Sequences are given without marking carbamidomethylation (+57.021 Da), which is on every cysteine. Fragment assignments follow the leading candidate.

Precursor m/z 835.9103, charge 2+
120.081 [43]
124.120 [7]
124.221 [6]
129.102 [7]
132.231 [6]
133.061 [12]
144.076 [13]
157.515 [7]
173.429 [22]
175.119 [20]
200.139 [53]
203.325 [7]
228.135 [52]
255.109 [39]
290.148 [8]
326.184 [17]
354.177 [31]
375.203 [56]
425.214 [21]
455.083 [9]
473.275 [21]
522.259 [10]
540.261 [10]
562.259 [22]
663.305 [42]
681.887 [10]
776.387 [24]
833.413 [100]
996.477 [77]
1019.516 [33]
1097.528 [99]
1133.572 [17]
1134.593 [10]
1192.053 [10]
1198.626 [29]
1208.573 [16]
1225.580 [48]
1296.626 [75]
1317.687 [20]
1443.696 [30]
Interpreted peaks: y1 +R (175.119) | y2 +D (290.148) | y5 +GSQ (562.259) | y6 +T (663.305) | y7 +L (776.387) | y8 +G (833.413) | y9 +Y (996.477) | y10 +T (1097.528) | y11 +Q (1225.580) | y12 +A (1296.626) | y13 +F (1443.696) | b2 +NL (228.135) | b3 +F (375.203) | y10-18(2+) (540.261) | y11-17 (1208.573) | a2 (200.139) | immonium F (120.081)
Potential peptides: {"NLFAQTYGLTGSQDR": "99%"}
Mods: none
Elemental formula: C72H111N21O25
Theoretical neutral mass: 1669.8060 Da
Error: +0.0 ppm
Bonds covered: 11 of 14
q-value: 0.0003
Cleavage: one end was not made by the enzyme
Residues whose order the peaks leave open: N1-L2, G11-Q13

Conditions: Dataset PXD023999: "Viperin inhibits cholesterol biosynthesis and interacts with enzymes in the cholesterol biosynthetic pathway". Derived from Homo sapiens. Recorded for this sample: strain: HEK293T; material: cells; genotype: 3x-FLAG-viperin overexpression; treatment: anti-FLAG pull-down; extract: anti-FLAG immunoprecipitation. Digestion: trypsin. Acquired on Orbitrap Fusion with HCD.